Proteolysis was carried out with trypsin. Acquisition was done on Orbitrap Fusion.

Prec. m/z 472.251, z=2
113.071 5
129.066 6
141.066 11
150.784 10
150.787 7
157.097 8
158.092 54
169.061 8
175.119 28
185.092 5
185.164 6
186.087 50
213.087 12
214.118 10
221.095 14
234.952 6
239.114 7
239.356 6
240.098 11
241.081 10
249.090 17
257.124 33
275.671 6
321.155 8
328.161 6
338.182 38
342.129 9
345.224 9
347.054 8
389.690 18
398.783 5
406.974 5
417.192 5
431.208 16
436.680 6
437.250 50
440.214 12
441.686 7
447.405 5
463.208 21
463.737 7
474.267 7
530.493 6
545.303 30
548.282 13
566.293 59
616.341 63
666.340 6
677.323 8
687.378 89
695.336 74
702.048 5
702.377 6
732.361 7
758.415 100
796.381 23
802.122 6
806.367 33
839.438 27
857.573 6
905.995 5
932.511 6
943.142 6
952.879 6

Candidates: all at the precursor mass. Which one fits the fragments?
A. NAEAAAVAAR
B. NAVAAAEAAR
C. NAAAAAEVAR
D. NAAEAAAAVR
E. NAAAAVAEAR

Candidate C, NAAAAAEVAR. Matched b and y ions per candidate: 3 for A, 3 for B, 10 for C, 6 for D and 8 for E.

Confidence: 99%
Fragment annotation: 158.092 -> a2, 169.061 -> b2-NH3, 175.119 -> y1, 186.087 -> b2, 214.118 -> int AAA, 239.114 -> b3-H2O, 240.098 -> b3-NH3, 257.124 -> b3, 328.161 -> b4, 345.224 -> y3, 463.737 -> prec-NH3^2, 474.267 -> y4, 545.303 -> y5, 616.341 -> y6, 687.378 -> y7, 758.415 -> y8
Apparently also in the isolation window: M[Oxidation]TEEVYR (2+), giving 249.090 -> b2, 338.182 -> y2, 437.250 -> y3, 566.293 -> y4, 695.336 -> y5, 796.381 -> y6